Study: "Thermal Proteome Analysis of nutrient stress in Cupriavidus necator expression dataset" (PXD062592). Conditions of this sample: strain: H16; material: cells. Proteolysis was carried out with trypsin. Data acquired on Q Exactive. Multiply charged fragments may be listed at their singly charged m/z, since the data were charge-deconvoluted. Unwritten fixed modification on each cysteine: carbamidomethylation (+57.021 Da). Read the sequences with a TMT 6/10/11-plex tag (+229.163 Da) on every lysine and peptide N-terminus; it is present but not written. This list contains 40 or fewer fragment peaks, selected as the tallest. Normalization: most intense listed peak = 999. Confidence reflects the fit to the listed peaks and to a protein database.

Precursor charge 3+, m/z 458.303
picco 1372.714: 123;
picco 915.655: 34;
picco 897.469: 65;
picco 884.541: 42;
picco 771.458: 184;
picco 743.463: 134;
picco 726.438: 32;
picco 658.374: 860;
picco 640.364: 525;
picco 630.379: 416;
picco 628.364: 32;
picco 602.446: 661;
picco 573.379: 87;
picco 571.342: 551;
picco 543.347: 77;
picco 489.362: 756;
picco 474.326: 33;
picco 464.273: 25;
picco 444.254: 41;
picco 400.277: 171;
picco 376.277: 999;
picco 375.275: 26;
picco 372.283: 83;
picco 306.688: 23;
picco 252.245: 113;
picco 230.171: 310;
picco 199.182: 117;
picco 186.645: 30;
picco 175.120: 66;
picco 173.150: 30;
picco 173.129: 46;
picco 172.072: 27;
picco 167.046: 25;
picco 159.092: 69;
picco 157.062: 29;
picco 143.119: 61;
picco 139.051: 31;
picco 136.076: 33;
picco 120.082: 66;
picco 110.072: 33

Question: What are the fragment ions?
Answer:
mz,ion
376.277,y1
489.362,y2
602.446,y3
400.277,b2
571.342,b4
658.374,b5
771.458,b6
884.541,b7
640.364,b5-H2O
372.283,a2
543.347,a4
630.379,a5
743.463,a6
172.072,internal GN
230.171,whole tag

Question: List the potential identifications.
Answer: GIGNSILIK - very strong

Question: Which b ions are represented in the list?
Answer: b2, b4, b5, b6 and b7.

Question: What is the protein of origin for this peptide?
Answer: Enolase (eno, Q0KCE2), residues 331 to 339.